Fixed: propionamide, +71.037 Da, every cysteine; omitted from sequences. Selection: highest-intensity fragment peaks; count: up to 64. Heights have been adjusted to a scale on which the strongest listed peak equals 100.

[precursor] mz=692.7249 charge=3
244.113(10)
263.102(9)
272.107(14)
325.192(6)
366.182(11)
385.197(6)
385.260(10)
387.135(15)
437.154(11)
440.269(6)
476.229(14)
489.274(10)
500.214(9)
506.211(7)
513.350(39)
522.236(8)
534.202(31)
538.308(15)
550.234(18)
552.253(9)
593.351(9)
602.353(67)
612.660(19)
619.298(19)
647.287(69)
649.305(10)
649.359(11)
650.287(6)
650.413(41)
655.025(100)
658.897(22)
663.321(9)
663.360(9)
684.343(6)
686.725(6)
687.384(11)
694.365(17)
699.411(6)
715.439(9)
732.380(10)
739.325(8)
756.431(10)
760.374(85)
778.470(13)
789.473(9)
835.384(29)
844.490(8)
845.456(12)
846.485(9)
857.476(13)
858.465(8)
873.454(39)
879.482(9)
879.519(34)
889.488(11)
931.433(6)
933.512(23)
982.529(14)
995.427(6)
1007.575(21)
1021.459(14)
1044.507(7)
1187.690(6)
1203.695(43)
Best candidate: IPCDFLIPVQTQHPIRK, probability 99%
Mods: only the fixed ones
Share of listed intensity explained: 69%
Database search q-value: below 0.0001
From protein: Glucose-6-phosphate isomerase (GPI, P06744)
Organism: Homo sapiens
Termini: one end was not made by the enzyme
Fragment matches: y4 at 513.350, y5 at 650.413, y6 at 778.470, y7 at 879.519, y7++ at 440.269, y8 at 1007.575, y10 at 1203.695, y10++ at 602.353, y11++ at 658.897, y12++ at 715.439, y14++ at 846.485, y15++ at 933.512, y16+++ at 655.025, b3 at 385.197, b4 at 500.214, b5 at 647.287, b6 at 760.374, b7 at 873.454, y10-H2O++ at 593.351, a6 at 732.380, a7 at 845.456, precursor-H2O+++ at 686.725, internal-PC-CO at 244.113, internal-DF at 263.102, internal-PC at 272.107, internal-PCD at 387.135, internal-CDF at 437.154, internal-DFLI at 489.274, internal-PCDF at 534.202, internal-CDFL at 550.234

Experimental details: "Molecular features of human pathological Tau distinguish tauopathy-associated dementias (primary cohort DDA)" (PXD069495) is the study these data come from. The sample under study is from Homo sapiens. Conditions of this sample: material: cerebral cortex; clinical group: chronic traumatic encephalopathy; extract: sarkosyl-insoluble fraction. Digestion of the proteins employed trypsin. Instrument of acquisition: timsTOF Pro.